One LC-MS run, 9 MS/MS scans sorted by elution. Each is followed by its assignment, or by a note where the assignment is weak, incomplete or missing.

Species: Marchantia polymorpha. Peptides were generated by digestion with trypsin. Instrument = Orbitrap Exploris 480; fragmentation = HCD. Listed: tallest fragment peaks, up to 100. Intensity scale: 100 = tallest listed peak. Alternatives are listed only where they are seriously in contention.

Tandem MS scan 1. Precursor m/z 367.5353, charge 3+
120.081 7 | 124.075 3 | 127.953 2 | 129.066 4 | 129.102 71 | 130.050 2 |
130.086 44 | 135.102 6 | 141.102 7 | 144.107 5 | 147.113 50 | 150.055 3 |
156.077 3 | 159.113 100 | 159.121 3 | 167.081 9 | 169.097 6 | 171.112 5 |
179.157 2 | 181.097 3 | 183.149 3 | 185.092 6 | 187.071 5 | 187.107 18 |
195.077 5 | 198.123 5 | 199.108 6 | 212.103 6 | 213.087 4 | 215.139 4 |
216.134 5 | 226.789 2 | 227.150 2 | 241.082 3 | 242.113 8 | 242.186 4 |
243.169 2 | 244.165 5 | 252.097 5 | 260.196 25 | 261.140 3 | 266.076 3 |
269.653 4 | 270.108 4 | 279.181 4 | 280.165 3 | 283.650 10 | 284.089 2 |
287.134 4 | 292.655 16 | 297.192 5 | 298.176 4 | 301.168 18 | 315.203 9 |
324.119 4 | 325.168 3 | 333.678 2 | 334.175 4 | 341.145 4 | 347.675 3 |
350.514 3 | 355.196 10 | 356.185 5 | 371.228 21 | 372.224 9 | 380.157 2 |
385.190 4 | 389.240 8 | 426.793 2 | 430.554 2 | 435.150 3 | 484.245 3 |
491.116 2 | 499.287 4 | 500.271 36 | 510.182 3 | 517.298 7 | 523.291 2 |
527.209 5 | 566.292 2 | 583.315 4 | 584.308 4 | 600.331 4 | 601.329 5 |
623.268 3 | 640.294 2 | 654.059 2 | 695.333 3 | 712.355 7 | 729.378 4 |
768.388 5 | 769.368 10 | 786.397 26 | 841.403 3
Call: KSVGET[Dehydrated]QELK (0.80); or KSVGE[Dehydrated]TQELK (0.10)
Matched peaks, taking the likeliest candidate: {"159.113": "int SV-CO", "129.102": "y1-H2O+", "147.113": "y1+", "130.086": "y1-NH3+", "500.271": "y4-NH3+", "786.397": "y7+", "260.196": "y2+", "371.228": "y3-H2O+", "187.107": "int SV", "292.655": "b6++", "355.196": "b4-NH3+", "769.368": "y7-NH3+", "283.650": "b6-H2O++", "315.203": "b3+", "372.224": "b4+", "389.240": "y3+", "517.298": "y4+", "712.355": "b7+", "199.108": "b2-NH3+", "185.092": "int ET[Dehydrated]-CO", "169.097": "int SV-H2O", "212.103": "int T[Dehydrated]Q", "768.388": "y7-H2O+", "195.077": "int ET[Dehydrated]-H2O", "252.097": "int GET[Dehydrated]-H2O", "297.192": "b3-H2O+", "198.123": "b2-H2O+", "356.185": "y6-H2O++", "187.071": "int GE", "216.134": "b2+", "385.190": "y7-NH3++", "341.145": "int ET[Dehydrated]Q", "213.087": "int ET[Dehydrated]", "270.108": "int GET[Dehydrated]", "499.287": "y4-H2O+", "242.186": "y2-H2O+", "729.378": "y6+", "584.308": "b6+", "600.331": "y5+", "298.176": "b3-NH3+", "841.403": "b8+", "695.333": "b7-NH3+", "566.292": "b6-H2O+", "243.169": "y2-NH3+"}

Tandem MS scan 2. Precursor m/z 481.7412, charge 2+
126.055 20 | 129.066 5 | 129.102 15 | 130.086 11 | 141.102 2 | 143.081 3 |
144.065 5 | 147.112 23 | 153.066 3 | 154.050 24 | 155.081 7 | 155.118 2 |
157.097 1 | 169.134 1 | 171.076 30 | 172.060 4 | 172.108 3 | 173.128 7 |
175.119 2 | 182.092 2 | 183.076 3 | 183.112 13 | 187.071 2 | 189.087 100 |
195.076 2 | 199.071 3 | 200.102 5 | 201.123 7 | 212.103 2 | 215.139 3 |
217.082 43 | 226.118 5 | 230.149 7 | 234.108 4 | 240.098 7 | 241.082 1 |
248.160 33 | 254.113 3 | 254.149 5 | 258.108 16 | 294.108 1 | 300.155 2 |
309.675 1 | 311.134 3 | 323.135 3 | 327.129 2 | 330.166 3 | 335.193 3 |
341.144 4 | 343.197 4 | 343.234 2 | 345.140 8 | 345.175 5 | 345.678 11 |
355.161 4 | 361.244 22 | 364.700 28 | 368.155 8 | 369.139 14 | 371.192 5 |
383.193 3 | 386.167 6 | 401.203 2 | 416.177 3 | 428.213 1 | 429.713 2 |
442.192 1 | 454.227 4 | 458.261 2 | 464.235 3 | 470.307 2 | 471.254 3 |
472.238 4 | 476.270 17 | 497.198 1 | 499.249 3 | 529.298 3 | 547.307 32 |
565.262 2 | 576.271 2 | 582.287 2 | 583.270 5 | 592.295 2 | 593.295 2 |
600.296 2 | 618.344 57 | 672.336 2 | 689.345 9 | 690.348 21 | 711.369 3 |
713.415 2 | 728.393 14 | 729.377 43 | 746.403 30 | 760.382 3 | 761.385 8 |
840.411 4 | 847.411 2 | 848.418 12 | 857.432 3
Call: SEQAADLTK (0.99)
Calculated monoisotopic mass: 961.4716 Da
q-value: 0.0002
Matched peaks: {"189.087": "a2+", "618.344": "y6+", "217.082": "b2+", "729.377": "y7-NH3+", "248.160": "y2+", "547.307": "y5+", "746.403": "y7+", "364.700": "y7-H2O++", "147.112": "y1+", "361.244": "y3+", "476.270": "y4+", "258.108": "int EQ", "129.102": "y1-H2O+", "728.393": "y7-H2O+", "130.086": "y1-NH3+", "345.140": "b3+", "240.098": "int EQ-H2O", "230.149": "y2-H2O+", "386.167": "int QAAD", "371.192": "int AADL", "200.102": "int QA", "199.071": "b2-H2O+", "857.432": "y8-H2O+", "330.166": "int DLT", "215.139": "int LT", "172.108": "int QA-CO", "416.177": "b4+", "143.081": "int AA", "529.298": "y5-H2O+", "327.129": "b3-H2O+", "401.203": "int ADLT", "300.155": "int ADL", "187.071": "int AD", "343.234": "y3-H2O+", "429.713": "y8-NH3++", "458.261": "y4-H2O+", "309.675": "y6++"}

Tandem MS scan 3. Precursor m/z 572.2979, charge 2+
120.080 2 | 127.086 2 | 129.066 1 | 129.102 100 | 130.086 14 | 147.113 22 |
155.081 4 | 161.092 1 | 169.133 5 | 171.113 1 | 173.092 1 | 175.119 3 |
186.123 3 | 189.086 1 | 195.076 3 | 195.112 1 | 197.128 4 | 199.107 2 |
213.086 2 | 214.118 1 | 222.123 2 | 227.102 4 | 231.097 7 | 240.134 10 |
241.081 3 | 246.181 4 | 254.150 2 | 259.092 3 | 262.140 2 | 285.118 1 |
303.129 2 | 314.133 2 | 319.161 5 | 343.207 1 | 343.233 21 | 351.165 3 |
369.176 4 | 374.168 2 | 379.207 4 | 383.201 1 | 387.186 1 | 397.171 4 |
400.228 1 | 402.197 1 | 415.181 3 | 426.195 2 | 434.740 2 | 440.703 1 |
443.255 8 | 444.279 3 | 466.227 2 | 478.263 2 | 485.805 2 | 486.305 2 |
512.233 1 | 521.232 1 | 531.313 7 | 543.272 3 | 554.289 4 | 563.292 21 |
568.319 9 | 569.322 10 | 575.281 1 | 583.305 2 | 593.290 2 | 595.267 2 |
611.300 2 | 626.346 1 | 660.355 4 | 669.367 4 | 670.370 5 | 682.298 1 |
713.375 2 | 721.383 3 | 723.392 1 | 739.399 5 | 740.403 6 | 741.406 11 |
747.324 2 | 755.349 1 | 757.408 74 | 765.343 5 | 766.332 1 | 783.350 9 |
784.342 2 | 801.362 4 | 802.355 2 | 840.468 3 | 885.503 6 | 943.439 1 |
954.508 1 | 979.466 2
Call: EEKPESTPVK (0.99)
Calculated monoisotopic mass: 1142.5819 Da
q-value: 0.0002
Matched peaks: {"129.102": "y1-H2O+", "757.408": "y7+", "147.113": "y1+", "563.292": "p-H2O++", "343.233": "y3+", "130.086": "y1-NH3+", "783.350": "b7-H2O+", "443.255": "y8++", "231.097": "a2+", "531.313": "y5+", "885.503": "y8+", "739.399": "y7-H2O+", "169.133": "int PV-CO", "369.176": "b3-H2O+", "660.355": "y6+", "379.207": "y7++", "197.128": "int PV", "246.181": "y2+", "801.362": "b7+", "227.102": "int PE", "444.279": "y4+", "259.092": "b2+", "241.081": "b2-H2O+", "415.181": "int PEST", "434.740": "y8-NH3++", "611.300": "int PESTPV", "466.227": "b4-H2O+", "199.107": "int TP", "595.267": "b5-H2O+", "979.466": "b9-H2O+", "314.133": "int PES", "682.298": "b6-H2O+", "189.086": "int ST", "161.092": "int ST-CO", "512.233": "int PESTP", "387.186": "b3+", "171.113": "int TP-CO", "440.703": "b8-H2O++"}

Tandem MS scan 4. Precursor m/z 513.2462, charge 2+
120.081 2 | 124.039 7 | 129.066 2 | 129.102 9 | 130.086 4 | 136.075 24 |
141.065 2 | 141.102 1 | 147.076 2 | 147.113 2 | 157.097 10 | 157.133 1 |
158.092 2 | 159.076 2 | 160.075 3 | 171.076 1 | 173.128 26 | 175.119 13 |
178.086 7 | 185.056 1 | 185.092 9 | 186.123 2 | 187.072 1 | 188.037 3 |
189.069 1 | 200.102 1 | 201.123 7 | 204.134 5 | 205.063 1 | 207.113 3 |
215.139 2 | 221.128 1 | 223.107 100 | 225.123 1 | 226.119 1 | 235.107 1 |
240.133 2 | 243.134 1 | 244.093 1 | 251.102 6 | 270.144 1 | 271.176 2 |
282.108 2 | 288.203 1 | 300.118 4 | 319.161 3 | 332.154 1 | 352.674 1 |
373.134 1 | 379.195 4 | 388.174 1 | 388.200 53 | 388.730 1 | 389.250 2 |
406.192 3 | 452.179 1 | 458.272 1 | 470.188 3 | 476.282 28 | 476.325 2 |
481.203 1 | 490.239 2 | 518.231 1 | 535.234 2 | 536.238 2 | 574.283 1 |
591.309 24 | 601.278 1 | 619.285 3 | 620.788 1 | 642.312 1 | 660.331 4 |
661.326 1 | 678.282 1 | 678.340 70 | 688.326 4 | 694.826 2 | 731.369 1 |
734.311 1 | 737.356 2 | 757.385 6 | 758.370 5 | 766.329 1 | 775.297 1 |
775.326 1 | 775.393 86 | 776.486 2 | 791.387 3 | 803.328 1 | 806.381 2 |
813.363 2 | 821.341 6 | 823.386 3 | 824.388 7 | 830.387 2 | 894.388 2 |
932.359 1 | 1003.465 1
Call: SYPSDSTIR (0.99)
Calculated monoisotopic mass: 1024.4825 Da
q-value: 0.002
Matched peaks: {"223.107": "a2+", "775.393": "y7+", "678.340": "y6+", "388.200": "y7++", "476.282": "y4+", "591.309": "y5+", "136.075": "immonium Y", "175.119": "y1+", "157.097": "int PS-CO", "185.092": "int PS", "251.102": "b2+", "757.385": "y7-H2O+", "758.370": "y7-NH3+", "660.331": "y6-H2O+", "300.118": "int PSD", "379.195": "y7-H2O++", "282.108": "int PSD-H2O", "389.250": "y3+", "215.139": "int TI", "271.176": "y2-NH3+", "158.092": "y1-NH3+", "458.272": "y4-H2O+", "288.203": "y2+", "601.278": "int PSDSTI", "574.283": "y5-NH3+"}

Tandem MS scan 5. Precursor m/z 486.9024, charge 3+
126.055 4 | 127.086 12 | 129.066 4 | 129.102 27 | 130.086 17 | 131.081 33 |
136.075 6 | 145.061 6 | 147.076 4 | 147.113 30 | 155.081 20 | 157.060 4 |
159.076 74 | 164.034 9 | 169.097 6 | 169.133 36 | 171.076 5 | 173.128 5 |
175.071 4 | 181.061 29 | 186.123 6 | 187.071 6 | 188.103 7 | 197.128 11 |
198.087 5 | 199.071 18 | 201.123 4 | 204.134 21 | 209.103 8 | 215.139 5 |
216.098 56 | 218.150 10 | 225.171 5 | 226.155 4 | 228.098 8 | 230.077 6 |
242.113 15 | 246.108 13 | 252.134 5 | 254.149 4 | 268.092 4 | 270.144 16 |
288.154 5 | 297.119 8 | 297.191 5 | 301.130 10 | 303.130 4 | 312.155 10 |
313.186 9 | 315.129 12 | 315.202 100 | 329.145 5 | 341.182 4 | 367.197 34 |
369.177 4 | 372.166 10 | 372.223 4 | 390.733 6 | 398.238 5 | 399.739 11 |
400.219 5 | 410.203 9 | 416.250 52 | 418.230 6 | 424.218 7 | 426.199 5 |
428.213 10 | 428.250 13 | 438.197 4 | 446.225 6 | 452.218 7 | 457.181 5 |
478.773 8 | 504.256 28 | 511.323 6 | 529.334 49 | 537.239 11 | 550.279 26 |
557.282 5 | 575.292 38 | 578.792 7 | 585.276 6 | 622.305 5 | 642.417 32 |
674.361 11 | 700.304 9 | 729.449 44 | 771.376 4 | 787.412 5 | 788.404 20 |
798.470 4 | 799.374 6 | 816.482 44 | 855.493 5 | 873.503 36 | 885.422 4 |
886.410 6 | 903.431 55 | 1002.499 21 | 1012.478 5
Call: SQSGPVDNVAHYGK (0.99)
Calculated monoisotopic mass: 1457.6899 Da
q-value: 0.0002
Protein: Uncharacterized protein (AXG93_3052s1140, A0A176WJ33)
Matched peaks: {"216.098": "b2+", "903.431": "y8+", "575.292": "y5+", "367.197": "y3+", "147.113": "y1+", "504.256": "y4+", "129.102": "y1-H2O+", "550.279": "y10++", "204.134": "y2+", "1002.499": "y9+", "788.404": "y7+", "199.071": "b2-NH3+", "130.086": "y1-NH3+", "242.113": "int SGP", "674.361": "y6+", "312.155": "int PVD", "428.213": "int VDNV", "372.166": "int AHY", "452.218": "y8++", "188.103": "a2+", "578.792": "y11++", "186.123": "y2-H2O+", "886.410": "y8-NH3+", "136.075": "immonium Y", "426.199": "int PVDN", "622.305": "y12++", "198.087": "b2-H2O+", "329.145": "int VDN", "254.149": "int GPV", "369.177": "int GPVD", "341.182": "int SGPV", "771.376": "y7-NH3+", "303.130": "b3+", "885.422": "y8-H2O+"}

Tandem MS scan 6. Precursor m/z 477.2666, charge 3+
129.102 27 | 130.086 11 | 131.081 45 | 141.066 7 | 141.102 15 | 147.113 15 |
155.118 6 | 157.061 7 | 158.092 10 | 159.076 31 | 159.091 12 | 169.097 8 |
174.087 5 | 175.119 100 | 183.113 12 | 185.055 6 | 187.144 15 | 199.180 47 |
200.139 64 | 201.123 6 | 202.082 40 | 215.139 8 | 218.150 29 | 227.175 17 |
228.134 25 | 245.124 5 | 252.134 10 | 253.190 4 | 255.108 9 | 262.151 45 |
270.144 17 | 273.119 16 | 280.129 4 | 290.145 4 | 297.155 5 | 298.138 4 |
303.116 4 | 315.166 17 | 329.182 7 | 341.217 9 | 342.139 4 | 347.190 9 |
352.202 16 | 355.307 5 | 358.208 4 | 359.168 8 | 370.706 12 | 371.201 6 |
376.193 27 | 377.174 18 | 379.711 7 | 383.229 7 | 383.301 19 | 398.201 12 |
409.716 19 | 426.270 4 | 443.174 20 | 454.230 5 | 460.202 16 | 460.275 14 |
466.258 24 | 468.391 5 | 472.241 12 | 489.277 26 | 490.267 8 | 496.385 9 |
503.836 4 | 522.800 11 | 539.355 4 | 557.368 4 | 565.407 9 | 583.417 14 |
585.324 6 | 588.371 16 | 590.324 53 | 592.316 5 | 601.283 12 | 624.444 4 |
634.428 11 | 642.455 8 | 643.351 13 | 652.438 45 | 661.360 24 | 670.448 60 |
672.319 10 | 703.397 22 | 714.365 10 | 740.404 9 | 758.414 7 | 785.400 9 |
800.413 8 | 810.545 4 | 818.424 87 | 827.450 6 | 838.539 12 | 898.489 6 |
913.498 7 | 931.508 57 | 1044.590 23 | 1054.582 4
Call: ASNILLN[Deamidated]DKLEAK (0.99)
Calculated monoisotopic mass: 1428.7824 Da
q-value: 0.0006
Protein: Protein kinase domain-containing protein (AXG93_3472s1050, A0A176WMV7)
Matched peaks: {"818.424": "y7+", "200.139": "y2-H2O+", "931.508": "y8+", "131.081": "a2+", "159.076": "b2+", "218.150": "y2+", "129.102": "y1-H2O+", "466.258": "y8++", "1044.590": "y9+", "703.397": "y6+", "409.716": "y7++", "315.166": "int SNI", "352.202": "y6++", "273.119": "b3+", "588.371": "y5+", "147.113": "y1+", "460.275": "y4+", "472.241": "int LN[Deamidated]DK", "522.800": "y9++", "130.086": "y1-NH3+", "255.108": "b3-H2O+", "341.217": "int NIL", "347.190": "y3+", "800.413": "y7-H2O+", "913.498": "y8-H2O+", "141.066": "b2-H2O+", "329.182": "y3-H2O+", "201.123": "y2-NH3+", "245.124": "a3+", "297.155": "int SNI-H2O"}

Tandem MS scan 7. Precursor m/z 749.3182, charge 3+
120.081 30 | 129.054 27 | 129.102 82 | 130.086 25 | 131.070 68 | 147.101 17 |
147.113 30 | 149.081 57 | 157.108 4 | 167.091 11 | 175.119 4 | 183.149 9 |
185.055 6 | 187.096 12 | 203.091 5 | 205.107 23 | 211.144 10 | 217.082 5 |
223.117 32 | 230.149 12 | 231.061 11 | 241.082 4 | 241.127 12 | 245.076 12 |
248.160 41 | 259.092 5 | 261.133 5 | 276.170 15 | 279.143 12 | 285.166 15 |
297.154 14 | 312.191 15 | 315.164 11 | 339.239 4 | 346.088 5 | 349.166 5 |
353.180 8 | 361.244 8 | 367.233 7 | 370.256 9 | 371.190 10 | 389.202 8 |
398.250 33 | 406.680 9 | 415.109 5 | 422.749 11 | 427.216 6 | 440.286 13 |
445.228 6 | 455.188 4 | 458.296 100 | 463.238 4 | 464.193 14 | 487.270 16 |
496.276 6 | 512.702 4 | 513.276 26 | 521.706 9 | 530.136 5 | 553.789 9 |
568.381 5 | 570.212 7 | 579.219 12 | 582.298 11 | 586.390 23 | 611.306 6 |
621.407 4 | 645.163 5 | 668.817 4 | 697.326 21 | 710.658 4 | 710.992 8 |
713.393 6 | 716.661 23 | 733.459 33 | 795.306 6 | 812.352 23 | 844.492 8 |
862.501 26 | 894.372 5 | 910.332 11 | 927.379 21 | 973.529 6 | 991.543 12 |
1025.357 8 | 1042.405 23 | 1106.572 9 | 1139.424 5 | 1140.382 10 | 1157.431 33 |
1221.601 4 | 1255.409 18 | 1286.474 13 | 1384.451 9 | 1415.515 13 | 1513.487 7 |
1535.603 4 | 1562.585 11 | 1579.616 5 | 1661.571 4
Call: RQLDS[Phospho]DDDDDEEFKPLTK (0.99)
Calculated monoisotopic mass: 2244.9424 Da
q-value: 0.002
Matched peaks: {"458.296": "y4+", "129.102": "y1-H2O+", "248.160": "y2+", "1157.431": "b10-H3PO4+", "733.459": "y6+", "398.250": "b3+", "147.113": "y1+", "120.081": "immonium F", "513.276": "b4+", "862.501": "y7+", "130.086": "y1-NH3+", "716.661": "p-H3PO4+++", "1042.405": "b9-H3PO4+", "812.352": "b7-H3PO4+", "586.390": "y5+", "697.326": "b6-H3PO4+", "927.379": "b8-H3PO4+", "1255.409": "b10+", "487.270": "y8-H2O++", "276.170": "int FK", "312.191": "int PLT", "285.166": "b2+", "464.193": "b8-H3PO4++", "1415.515": "b12-H3PO4+", "1286.474": "b11-H3PO4+", "440.286": "y4-H2O+", "991.543": "y8+", "230.149": "y2-H2O+", "579.219": "b10-H3PO4++", "245.076": "int DE", "582.298": "b5-H3PO4+", "910.332": "b7+", "231.061": "int DD", "1562.585": "b13-H3PO4+", "422.749": "y7-H2O++", "1140.382": "b9+", "211.144": "int PL", "1106.572": "y9+", "521.706": "b9-H3PO4++", "370.256": "a3+", "183.149": "int PL-CO", "553.789": "y9++", "406.680": "b7-H3PO4++", "1384.451": "b11+", "1025.357": "b8+", "361.244": "y3+", "844.492": "y7-H2O+", "1513.487": "b12+", "367.233": "y6++", "611.306": "y10++", "795.306": "b6+", "496.276": "y8++", "973.529": "y8-H2O+", "346.088": "int DDD", "349.166": "b6-H3PO4++", "568.381": "y5-H2O+", "217.082": "int DE-CO", "259.092": "int EE", "894.372": "b15-H3PO4++", "668.817": "y11++", "241.082": "int EE-H2O", "1221.601": "y10+", "339.239": "int KPL"}

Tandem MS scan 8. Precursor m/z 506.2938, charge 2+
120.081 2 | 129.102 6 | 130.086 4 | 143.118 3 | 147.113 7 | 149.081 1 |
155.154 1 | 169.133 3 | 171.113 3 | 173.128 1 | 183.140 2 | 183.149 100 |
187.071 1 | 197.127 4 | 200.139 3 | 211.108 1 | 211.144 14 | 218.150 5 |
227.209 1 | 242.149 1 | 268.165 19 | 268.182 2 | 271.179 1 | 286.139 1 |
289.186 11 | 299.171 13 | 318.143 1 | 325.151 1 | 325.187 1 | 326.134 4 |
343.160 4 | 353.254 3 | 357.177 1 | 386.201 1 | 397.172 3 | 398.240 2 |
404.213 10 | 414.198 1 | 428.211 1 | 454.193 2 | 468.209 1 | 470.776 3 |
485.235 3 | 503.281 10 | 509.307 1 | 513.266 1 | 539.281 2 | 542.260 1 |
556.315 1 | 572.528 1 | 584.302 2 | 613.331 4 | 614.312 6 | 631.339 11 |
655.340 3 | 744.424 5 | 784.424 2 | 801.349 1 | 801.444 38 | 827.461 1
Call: [Delta:H(2)C(2)]-ALGIQVDAAK (0.70)
Matched peaks: {"183.149": "a2+", "801.444": "y8+", "268.165": "b3+", "211.144": "b2+", "299.171": "int GIQ", "631.339": "y6+", "289.186": "y3+", "404.213": "y4+", "503.281": "y5+", "147.113": "y1+", "614.312": "y6-NH3+", "129.102": "y1-H2O+", "218.150": "y2+", "744.424": "y7+", "343.160": "int QVD", "613.331": "y6-H2O+", "130.086": "y1-NH3+", "143.118": "int LG-CO", "171.113": "int LG", "200.139": "y2-H2O+", "398.240": "int GIQV", "784.424": "y8-NH3+", "242.149": "int IQ", "509.307": "b5+", "414.198": "int QVDA", "286.139": "int VDA", "386.201": "y4-H2O+", "357.177": "int VDAA", "187.071": "int DA"}

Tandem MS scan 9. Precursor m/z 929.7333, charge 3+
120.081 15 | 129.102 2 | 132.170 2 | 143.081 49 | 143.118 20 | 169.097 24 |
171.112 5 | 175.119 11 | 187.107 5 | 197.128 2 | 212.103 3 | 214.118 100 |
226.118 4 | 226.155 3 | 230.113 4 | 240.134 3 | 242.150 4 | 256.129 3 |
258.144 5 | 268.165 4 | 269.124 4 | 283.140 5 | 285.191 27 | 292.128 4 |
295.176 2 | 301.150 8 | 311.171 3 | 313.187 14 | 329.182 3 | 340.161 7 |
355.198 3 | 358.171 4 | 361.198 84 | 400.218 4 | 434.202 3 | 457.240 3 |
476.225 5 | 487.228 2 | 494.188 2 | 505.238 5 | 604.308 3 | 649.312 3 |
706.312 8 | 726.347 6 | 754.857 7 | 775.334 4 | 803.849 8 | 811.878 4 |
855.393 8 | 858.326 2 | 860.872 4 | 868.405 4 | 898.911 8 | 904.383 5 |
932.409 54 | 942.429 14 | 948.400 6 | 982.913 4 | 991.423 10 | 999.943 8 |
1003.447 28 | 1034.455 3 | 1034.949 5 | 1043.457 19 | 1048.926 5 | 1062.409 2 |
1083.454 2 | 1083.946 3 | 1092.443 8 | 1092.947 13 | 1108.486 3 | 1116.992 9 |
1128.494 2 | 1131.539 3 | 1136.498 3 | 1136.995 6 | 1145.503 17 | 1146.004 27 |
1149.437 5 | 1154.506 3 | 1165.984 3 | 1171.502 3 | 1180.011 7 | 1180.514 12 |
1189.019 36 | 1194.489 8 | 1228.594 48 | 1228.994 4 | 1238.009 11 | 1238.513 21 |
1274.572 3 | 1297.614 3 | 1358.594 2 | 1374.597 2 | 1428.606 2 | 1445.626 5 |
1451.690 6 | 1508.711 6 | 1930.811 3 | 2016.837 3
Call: AAAVSGFSDSSSNGPGS[Phospho]PKAPETEDWR (0.99)
Calculated monoisotopic mass: 2786.1821 Da
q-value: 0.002
Protein: dynamin GTPase (AXG93_1838s1110, A0A176WGT2)
Matched peaks: {"214.118": "b3+", "361.198": "y2+", "932.409": "y7+", "143.081": "b2+", "1228.594": "y10+", "1189.019": "y23-H3PO4++", "1003.447": "y8+", "1146.004": "y22-H3PO4++ isotope", "285.191": "a4+", "169.097": "int AP", "1238.513": "y23++ isotope", "143.118": "int AV-CO", "1043.457": "y20-H3PO4++", "1145.503": "y22-H3PO4++", "120.081": "immonium F", "313.187": "b4+", "942.429": "y18-H3PO4++", "1092.947": "y20++ isotope", "175.119": "y1+", "1238.009": "y23++", "991.423": "y18++", "1116.992": "y21-H3PO4++", "1092.443": "y20++", "898.911": "y17-H3PO4++", "1194.489": "y22++", "803.849": "y14++", "999.943": "y19-H3PO4++", "855.393": "y16-H3PO4++", "706.312": "y5+", "754.857": "y14-H3PO4++", "1451.690": "y13-H3PO4+", "726.347": "y13-H3PO4++", "1508.711": "y14-H3PO4+", "476.225": "y3+", "171.112": "int AV", "258.144": "int AVS", "1048.926": "y19++", "187.107": "int VS", "904.383": "y16++", "269.124": "int NGP", "400.218": "b5+", "775.334": "y13++", "292.128": "int SGF", "1228.994": "y23-H2O++", "811.878": "y15-H3PO4++", "242.150": "int AAV", "860.872": "y15++", "982.913": "y18-NH3++", "1083.946": "b23-NH3++ isotope", "240.134": "int AVS-H2O", "1297.614": "y11-H3PO4+", "1165.984": "y21++", "604.308": "b7+", "329.182": "int AAVS", "457.240": "b6+", "212.103": "int GPG", "226.155": "int PK", "1131.539": "y9+", "649.312": "y11-H3PO4++", "1083.454": "b23-NH3++", "1374.597": "b16-H2O+", "295.176": "b4-H2O+"}